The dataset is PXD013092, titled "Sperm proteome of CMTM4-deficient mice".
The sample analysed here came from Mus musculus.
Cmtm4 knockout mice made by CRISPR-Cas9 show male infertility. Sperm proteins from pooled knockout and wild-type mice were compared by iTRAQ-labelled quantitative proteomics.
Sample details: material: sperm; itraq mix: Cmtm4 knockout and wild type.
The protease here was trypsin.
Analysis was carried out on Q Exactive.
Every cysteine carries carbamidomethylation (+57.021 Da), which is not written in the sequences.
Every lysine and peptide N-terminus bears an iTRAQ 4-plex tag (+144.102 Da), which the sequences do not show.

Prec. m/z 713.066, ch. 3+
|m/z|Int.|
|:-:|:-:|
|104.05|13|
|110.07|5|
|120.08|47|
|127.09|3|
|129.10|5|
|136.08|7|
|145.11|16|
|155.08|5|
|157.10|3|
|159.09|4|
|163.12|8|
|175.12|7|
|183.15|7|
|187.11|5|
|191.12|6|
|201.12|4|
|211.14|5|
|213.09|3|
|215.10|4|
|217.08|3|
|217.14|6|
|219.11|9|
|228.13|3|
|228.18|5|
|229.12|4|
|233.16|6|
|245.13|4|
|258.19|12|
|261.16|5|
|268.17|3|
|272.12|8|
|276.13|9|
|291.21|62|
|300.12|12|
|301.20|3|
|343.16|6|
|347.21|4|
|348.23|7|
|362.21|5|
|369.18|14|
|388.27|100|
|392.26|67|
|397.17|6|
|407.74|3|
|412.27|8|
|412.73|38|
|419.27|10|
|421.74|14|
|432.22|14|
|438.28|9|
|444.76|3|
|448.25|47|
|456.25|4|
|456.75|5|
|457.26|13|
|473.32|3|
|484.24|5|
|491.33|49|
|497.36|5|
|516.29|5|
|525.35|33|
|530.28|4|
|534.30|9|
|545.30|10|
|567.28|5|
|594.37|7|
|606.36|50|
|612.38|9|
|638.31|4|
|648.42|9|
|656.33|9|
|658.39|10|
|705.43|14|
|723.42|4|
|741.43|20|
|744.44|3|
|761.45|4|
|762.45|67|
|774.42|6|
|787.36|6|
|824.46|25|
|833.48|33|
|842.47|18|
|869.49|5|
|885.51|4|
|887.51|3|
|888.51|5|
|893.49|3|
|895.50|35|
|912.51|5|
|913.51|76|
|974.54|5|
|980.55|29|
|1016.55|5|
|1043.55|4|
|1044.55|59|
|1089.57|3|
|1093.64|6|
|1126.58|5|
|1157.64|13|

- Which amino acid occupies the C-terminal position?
  Lysine, i.e. K.

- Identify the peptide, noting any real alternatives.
  LPGISETAMIFAGVDVTK, probability 99%

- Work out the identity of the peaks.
  913.51 -> b8, 392.26 -> y2, 762.45 -> y6, 291.21 -> y1, 1044.55 -> b9, 606.36 -> y4, 491.33 -> y3, 120.08 -> F immonium, 895.50 -> b8-H2O, 833.48 -> y7, 525.35 -> b4, 980.55 -> y8, 824.46 -> b7-H2O, 741.43 -> b6, 842.47 -> b7, 145.11 -> intact tag, 705.43 -> y5, 1157.64 -> b10, 104.05 -> M immonium, 258.19 -> b1, 219.11 -> internal FA, 276.13 -> internal FAG, 612.38 -> b5, 272.12 -> internal GVD, 412.27 -> b3, 594.37 -> b5-H2O, 217.14 -> internal MI-CO, 191.12 -> internal FA-CO, 343.16 -> internal AGVD, 233.16 -> internal IF-CO, 1093.64 -> y9, 497.36 -> a4, 484.24 -> internal PGISE, 261.16 -> internal IF, 129.10 -> internal GV-CO, 187.11 -> internal VD-CO, 155.08 -> internal PG, 201.12 -> internal IS, 215.10 -> internal VD, 723.42 -> b6-H2O, 245.13 -> internal MI, 885.51 -> a8, 228.13 -> internal AGV, 744.44 -> y6-H2O, 473.32 -> y3-H2O, 157.10 -> internal GV, 217.08 -> internal SE, 127.09 -> internal PG-CO, 268.17 -> internal PGI

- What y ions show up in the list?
  y1, y2, y3, y4, y5, y6, y7, y8 and y9.

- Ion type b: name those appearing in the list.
  b1, b3, b4, b5, b6, b7, b8, b9 and b10.

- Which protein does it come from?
  Succinate dehydrogenase [ubiquinone] flavoprotein subunit, mitochondrial (Sdha, Q8K2B3), residues 380 to 397.

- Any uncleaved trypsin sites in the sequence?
  No.